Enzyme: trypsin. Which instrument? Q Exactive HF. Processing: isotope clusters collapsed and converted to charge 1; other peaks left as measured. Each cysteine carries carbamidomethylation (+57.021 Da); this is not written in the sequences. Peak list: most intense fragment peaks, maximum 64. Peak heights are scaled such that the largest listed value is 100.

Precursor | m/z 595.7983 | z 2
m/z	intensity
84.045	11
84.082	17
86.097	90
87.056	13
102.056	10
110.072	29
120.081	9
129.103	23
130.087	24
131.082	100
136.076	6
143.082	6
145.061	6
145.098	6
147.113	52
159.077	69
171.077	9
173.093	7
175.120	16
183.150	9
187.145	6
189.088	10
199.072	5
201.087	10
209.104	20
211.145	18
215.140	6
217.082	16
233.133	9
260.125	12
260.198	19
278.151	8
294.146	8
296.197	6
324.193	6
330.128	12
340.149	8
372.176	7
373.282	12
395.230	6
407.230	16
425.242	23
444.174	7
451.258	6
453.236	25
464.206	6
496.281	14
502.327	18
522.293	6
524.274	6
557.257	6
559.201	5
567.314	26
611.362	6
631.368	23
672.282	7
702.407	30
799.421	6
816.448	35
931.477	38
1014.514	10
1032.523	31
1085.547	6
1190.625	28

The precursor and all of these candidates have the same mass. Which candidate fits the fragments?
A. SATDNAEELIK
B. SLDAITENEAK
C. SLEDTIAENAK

(A)

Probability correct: 99%
Peak identities:
y1 +K	147.113
y2 +I	260.198
y3 +L	373.282
y4 +E	502.327
y5 +E	631.368
y6 +A	702.407
y7 +N	816.448
y8 +D	931.477
y9 +T	1032.523
b2 +SA	159.077
b3 +T	260.125
y1-H2O	129.103
y1-NH3	130.087
y7-NH3	799.421
y9-H2O	1014.514
y10-H2O	1085.547
a2	131.082
internal AT-CO	145.098
internal AT	173.093
internal TD-CO	189.088
internal TD-H2O	199.072
internal AE	201.087
internal TD	217.082
internal EEL	372.176
internal NAEE	444.174
imm. E-H2O	84.045
imm. K-NH3	84.082
imm. L/I	86.097
imm. N	87.056
imm. E	102.056